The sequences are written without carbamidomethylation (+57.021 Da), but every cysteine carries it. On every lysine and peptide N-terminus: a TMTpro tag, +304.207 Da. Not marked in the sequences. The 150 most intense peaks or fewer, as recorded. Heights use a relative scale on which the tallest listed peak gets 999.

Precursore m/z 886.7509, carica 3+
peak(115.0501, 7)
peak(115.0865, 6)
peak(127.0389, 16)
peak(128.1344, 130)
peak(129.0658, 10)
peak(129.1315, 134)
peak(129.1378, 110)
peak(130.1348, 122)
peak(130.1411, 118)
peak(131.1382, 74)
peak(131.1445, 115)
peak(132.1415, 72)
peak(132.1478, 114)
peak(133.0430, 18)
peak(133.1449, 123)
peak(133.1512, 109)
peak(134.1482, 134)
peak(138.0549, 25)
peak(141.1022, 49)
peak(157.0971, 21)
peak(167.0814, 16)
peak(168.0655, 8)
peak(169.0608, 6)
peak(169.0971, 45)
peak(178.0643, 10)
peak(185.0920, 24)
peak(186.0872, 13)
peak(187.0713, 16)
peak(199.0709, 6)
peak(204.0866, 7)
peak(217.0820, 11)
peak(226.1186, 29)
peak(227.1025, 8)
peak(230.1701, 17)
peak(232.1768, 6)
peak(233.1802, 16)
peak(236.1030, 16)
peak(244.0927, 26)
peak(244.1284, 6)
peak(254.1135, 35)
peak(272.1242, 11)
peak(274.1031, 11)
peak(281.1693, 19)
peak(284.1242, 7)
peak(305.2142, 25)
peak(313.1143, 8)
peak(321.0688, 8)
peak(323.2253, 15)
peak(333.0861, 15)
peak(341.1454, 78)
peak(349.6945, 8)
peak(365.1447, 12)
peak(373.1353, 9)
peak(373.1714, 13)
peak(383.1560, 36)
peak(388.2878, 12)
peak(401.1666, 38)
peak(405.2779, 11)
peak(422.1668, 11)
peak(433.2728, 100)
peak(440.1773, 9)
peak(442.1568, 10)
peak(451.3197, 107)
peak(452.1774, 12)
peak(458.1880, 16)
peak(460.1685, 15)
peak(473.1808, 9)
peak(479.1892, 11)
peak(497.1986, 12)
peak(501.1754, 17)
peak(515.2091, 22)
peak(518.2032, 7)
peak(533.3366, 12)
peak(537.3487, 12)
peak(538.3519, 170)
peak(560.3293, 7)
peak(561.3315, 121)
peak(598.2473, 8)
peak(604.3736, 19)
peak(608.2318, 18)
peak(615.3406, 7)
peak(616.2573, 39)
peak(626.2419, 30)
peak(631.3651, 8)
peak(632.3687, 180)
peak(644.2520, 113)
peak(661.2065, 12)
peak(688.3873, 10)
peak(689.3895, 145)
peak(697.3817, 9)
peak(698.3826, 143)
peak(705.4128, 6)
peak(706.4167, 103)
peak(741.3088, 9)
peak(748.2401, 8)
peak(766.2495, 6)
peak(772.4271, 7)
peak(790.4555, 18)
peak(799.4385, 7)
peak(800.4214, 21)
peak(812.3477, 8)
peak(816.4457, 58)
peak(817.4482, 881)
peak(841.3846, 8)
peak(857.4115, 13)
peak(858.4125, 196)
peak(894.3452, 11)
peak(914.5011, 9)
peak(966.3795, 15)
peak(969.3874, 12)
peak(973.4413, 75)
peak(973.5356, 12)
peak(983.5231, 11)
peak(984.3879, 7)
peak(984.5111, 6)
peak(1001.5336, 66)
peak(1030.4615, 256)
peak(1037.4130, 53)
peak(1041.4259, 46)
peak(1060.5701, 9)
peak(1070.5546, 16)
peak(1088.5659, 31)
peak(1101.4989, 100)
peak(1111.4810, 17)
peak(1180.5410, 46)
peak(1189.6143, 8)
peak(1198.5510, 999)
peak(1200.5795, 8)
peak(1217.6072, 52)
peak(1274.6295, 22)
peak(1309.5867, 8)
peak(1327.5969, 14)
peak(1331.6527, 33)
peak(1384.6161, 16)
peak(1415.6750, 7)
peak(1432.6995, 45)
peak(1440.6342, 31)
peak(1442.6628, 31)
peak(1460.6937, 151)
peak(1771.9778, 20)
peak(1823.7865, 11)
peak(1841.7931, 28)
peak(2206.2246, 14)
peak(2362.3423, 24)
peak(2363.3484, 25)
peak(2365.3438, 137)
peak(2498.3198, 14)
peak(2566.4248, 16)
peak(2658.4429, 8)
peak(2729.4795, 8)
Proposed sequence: QQAGQPSSEGGEPAGDCCSK - very high
Modified residues: only the fixed ones
Theoretical neutral mass: 2657.2307 Da
Precursor mass error: +0.1 ppm
Explained intensity: 82%
From protein: Protein phosphatase 1, regulatory subunit 3G (Ppp1r3g, A0ABK0LMU7)
Location: 98-117
Order not fixed by the main ion series: none
Fragment matches:
| m/z | ion |
|---|---|
| 115.0501 | internal GG |
| 128.1344 | reporter ion |
| 129.0658 | internal AG |
| 129.1315 | reporter ion |
| 129.1378 | reporter ion |
| 130.1348 | reporter ion |
| 130.1411 | reporter ion |
| 131.1382 | reporter ion |
| 131.1445 | reporter ion |
| 132.1415 | reporter ion |
| 132.1478 | reporter ion |
| 133.0430 | Imm-C(cam) |
| 133.1449 | reporter ion |
| 133.1512 | reporter ion |
| 134.1482 | reporter ion |
| 141.1022 | internal PA-CO |
| 157.0971 | internal PS-CO |
| 167.0814 | internal PS-H2O |
| 169.0608 | internal EG-H2O |
| 169.0971 | internal PA |
| 185.0920 | internal PS |
| 186.0872 | internal GQ |
| 187.0713 | internal EG |
| 199.0709 | internal SE-H2O |
| 217.0820 | internal SE |
| 226.1186 | internal QP |
| 227.1025 | internal EP |
| 244.0927 | internal EGG |
| 254.1135 | internal PSS-H2O |
| 272.1242 | internal PSS |
| 274.1031 | internal SEG |
| 284.1242 | internal GEP |
| 305.2142 | cleaved tag |
| 321.0688 | internal CC |
| 333.0861 | internal GDC |
| 341.1454 | internal GGEP |
| 349.6945 | y3^2 |
| 373.1353 | internal EGGE |
| 401.1666 | internal PSSE |
| 405.2779 | a1 |
| 433.2728 | b1 |
| 451.3197 | y1 |
| 458.1880 | internal PSSEG |
| 501.1754 | internal PAGDC |
| 515.2091 | internal PSSEGG |
| 533.3366 | a2 |
| 538.3519 | y2 |
| 561.3315 | b2 |
| 604.3736 | a3 |
| 615.3406 | b3-NH3 |
| 632.3687 | b3 |
| 661.2065 | internal PAGDCC |
| 689.3895 | b4 |
| 698.3826 | y3 |
| 799.4385 | b5-H2O |
| 800.4214 | b5-NH3 |
| 817.4482 | b5 |
| 841.3846 | y4-NH3 |
| 858.4125 | y4 |
| 914.5011 | b6 |
| 973.4413 | y5 |
| 973.5356 | a7 |
| 983.5231 | b7-H2O |
| 984.5111 | b7-NH3 |
| 1001.5336 | b7 |
| 1030.4615 | y6 |
| 1060.5701 | a8 |
| 1070.5546 | b8-H2O |
| 1088.5659 | b8 |
| 1101.4989 | y7 |
| 1180.5410 | y8-H2O |
| 1189.6143 | a9 |
| 1198.5510 | y8 |
| 1200.5795 | b9-NH3 |
| 1217.6072 | b9 |
| 1274.6295 | b10 |
| 1309.5867 | y9-H2O |
| 1327.5969 | y9 |
| 1331.6527 | b11 |
| 1384.6161 | y10 |
| 1432.6995 | a12 |
| 1460.6937 | b12 |
| 1823.7865 | y15-H2O |
| 1841.7931 | y15 |

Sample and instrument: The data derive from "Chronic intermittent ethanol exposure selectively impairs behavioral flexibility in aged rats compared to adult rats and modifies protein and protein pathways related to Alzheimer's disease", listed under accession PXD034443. Origin (species): Rattus norvegicus. Experimental condition: material: hippocampus; time: aged (70 weeks old at start); tmt mix: ethanol gavage and water gavage rats; fraction: 12. Cleavage enzyme: trypsin. Spectra were acquired on Q Exactive HF.